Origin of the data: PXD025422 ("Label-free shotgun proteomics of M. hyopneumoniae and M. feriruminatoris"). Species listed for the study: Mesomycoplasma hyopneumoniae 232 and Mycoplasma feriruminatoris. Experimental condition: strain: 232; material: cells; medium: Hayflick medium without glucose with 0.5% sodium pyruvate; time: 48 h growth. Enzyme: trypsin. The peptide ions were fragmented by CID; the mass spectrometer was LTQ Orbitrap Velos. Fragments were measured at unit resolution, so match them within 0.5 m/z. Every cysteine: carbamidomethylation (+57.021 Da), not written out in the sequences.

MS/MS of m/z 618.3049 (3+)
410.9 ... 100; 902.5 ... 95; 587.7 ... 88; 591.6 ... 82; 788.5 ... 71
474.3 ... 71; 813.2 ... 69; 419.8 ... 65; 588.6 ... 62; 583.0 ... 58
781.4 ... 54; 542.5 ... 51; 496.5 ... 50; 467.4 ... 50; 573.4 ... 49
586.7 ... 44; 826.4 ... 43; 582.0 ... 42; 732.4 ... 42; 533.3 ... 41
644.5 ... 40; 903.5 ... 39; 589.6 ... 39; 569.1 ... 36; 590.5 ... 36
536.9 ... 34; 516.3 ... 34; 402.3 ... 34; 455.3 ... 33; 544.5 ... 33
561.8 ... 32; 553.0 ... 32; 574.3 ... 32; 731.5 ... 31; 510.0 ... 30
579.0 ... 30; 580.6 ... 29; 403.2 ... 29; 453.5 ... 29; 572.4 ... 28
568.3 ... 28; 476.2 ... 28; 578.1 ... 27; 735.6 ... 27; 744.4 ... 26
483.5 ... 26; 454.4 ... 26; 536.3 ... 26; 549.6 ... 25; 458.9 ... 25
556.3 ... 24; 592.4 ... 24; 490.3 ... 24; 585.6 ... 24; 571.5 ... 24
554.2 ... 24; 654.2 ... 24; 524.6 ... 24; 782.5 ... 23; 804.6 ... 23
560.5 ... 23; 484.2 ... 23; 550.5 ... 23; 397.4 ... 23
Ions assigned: 403.2 is y3, 474.3 is y4, 644.5 is y6, 731.5 is y7, 788.5 is y8, 902.5 is y9, 744.4 is y14 2+, 813.2 is y15 2+, 419.8 is b7 2+, 476.2 is b8 2+, 533.3 is b9 2+, 561.8 is b10 2+, 903.5 is y9 isotope
Matches:
- NNHYAHTINGSGLAIDR [high, 99%]
Modifications: none
Chemical formula: C78H121N27O26
Calculated monoisotopic mass: 1851.8976 Da
Precursor error: -2.6 ppm
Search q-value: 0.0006
Protein match: Serine--tRNA ligase (serS, Q601S3)
Residues: 370-386
Residues the ladder does not order: Y4-T7, G12-L13, I15-R17